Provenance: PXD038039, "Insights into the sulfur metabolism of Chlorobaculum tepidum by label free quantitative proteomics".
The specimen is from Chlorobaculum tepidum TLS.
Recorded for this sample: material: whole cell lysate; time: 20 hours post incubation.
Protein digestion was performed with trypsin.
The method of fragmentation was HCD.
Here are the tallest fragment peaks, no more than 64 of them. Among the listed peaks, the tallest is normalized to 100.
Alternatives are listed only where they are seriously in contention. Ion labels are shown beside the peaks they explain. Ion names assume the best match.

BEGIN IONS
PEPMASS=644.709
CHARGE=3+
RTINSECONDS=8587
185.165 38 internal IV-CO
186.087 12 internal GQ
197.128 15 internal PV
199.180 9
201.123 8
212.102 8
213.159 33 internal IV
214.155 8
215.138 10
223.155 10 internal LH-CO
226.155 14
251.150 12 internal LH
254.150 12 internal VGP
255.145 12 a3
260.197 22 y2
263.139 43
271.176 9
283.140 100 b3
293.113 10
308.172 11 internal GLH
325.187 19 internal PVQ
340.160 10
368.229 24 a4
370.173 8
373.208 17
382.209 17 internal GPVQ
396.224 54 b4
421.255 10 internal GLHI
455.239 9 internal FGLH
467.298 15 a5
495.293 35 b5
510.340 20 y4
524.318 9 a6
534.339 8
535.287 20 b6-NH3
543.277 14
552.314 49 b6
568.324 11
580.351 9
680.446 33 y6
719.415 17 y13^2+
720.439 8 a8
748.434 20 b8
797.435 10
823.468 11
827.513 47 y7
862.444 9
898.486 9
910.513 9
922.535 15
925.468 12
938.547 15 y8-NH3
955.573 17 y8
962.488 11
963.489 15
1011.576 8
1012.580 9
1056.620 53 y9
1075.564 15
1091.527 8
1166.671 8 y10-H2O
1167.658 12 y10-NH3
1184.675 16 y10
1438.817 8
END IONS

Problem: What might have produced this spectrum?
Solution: PGQIVGPVQTQFGLHIIK
Conf.: 0.99

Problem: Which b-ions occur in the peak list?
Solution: b3, b4, b5, b6 and b8.

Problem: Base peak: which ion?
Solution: The ion b3 gives the peak at m/z 283.140; it corresponds to the first 3 residues (PGQ), charge 1+.